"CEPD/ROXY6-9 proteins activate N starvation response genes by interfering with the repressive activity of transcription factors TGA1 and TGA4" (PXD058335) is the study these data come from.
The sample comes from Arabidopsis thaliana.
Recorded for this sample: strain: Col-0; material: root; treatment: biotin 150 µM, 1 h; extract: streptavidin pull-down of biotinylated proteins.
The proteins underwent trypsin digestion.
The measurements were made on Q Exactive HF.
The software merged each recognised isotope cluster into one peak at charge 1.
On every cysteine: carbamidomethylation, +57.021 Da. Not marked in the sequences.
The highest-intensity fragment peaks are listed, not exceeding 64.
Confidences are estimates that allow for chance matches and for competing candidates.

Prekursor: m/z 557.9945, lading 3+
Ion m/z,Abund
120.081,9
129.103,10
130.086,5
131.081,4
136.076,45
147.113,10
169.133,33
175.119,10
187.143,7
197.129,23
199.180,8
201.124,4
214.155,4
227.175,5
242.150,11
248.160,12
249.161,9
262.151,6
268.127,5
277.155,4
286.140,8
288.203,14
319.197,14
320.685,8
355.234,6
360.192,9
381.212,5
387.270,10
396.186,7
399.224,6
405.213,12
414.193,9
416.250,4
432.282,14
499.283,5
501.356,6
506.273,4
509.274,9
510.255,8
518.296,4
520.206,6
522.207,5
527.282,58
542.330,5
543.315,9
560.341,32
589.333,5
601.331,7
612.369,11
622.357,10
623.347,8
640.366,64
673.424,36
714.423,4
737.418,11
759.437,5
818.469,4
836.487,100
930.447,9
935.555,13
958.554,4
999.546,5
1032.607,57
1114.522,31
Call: (fo)-EKQLLPVYIQIATK
Est. probability: 85%
Competing matches: anything else 15%
PTMs: formylation on the N-terminus | Elemental formula: C78H130N18O22 | Monoisotopic mass: 1670.9607 Da | Intensity explained: 80% | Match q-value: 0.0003 | Neutral mass: 1670.962 Da | Residues whose order the peaks leave open: E1-K2, Q3-L4
What each peak is:
147.113 y1 +K
248.160 y2 +T
319.197 y3 +A
432.282 y4 +I
560.341 y5 +Q
673.424 y6 +I
935.555 y8 +VY
1032.607 y9 +P
286.140 b2 +(fo)-EK
527.282 b4 +QL
640.366 b5 +L
320.685 b5²⁺
737.418 b6 +P
836.487 b7 +V
999.546 b8 +Y
129.103 y1-H2O
130.086 y1-NH3
542.330 y5-H2O
543.315 y5-NH3
268.127 b2-H2O
396.186 b3-H2O
509.274 b4-H2O
510.255 b4-NH3
622.357 b5-H2O
818.469 b7-H2O
612.369 a5
169.133 PV-CO internal
197.129 PV internal
199.180 LL-CO internal
214.155 QL-CO internal
227.175 LL internal
242.150 QL internal
249.161 YI-CO internal
277.155 YI internal
355.234 QLL internal
360.192 PVY internal
405.213 YIQ internal
518.296 YIQI internal
601.331 PVYIQ internal
714.423 PVYIQI internal
136.076 imm. Y